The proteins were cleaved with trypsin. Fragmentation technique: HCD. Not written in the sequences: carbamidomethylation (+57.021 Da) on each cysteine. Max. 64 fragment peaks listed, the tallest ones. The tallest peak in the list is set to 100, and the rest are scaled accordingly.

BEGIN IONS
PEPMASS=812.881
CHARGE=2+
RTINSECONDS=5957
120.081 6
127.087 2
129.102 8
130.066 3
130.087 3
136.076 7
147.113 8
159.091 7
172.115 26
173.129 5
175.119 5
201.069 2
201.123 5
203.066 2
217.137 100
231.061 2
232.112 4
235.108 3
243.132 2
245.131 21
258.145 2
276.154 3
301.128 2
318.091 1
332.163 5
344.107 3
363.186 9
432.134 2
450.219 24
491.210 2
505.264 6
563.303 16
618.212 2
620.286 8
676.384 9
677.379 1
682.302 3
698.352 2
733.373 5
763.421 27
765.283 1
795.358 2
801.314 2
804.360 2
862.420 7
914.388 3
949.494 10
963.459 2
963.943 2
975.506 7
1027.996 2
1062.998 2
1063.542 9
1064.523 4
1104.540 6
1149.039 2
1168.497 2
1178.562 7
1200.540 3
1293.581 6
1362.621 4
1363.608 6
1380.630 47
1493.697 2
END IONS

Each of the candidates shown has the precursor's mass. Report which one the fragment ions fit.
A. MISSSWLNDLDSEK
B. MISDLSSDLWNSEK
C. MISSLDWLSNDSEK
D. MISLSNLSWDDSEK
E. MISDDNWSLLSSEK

E (MISDDNWSLLSSEK).

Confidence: almost certain
Annotated peaks:
- 129.102: y1-H2O
- 130.087: y1-NH3
- 147.113: y1
- 159.091: W immonium
- 173.129: int(IS-CO)
- 201.123: int(IS)
- 203.066: int(SD)
- 217.137: a2
- 231.061: int(DD)
- 245.131: b2
- 258.145: y2-H2O
- 276.154: y2
- 301.128: int(NW)
- 318.091: int(SDD)
- 332.163: b3
- 363.186: y3
- 432.134: int(SDDN)
- 450.219: y4
- 563.303: y5
- 676.384: y6
- 682.302: y12-NH3^2
- 763.421: y7
- 804.360: precursor-NH3^2
- 949.494: y8
- 1063.542: y9
- 1178.562: y10
- 1293.581: y11
- 1362.621: y12-H2O
- 1363.608: y12-NH3
- 1380.630: y12
- 1493.697: y13